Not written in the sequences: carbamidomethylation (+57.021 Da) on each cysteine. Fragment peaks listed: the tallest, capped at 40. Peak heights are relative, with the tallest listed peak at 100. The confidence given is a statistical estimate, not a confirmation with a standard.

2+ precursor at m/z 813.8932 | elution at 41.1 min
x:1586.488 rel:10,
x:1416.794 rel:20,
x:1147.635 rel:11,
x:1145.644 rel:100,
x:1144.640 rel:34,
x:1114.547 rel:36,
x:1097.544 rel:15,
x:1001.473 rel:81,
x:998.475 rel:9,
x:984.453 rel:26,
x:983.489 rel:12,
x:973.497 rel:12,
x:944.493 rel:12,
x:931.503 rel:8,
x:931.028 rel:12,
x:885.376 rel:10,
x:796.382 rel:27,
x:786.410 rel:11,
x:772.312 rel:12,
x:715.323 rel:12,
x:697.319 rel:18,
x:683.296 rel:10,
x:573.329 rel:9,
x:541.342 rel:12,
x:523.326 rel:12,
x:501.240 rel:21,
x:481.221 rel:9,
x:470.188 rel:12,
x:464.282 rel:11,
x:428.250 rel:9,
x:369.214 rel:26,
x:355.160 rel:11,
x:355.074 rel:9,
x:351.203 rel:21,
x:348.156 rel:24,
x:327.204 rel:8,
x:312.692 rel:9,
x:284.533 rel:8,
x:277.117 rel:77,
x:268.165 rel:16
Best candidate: VINTLCDNALFEAF [0.85]; other [0.15]
Modifications: only the fixed ones | Elemental formula: C73H111N17O23S | Monoisotopic mass: 1625.7759 Da | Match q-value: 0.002 | Specificity: one end was not made by the enzyme
Peak labels: [(327.204, "b3"), (348.156, "y3-H2O"), (428.250, "b4"), (523.326, "b5-H2O"), (541.342, "b5"), (984.453, "b9-NH3"), (1001.473, "b9"), (1097.544, "b10-NH3"), (1114.547, "b10")]

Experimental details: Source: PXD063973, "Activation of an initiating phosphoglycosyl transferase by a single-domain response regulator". Species of origin: Myxococcus xanthus DK 1622. Experimental condition: strain: DK1622 background; material: cells. Digested with trypsin. The instrument in this experiment was Orbitrap Exploris 480; ions were fragmented by HCD.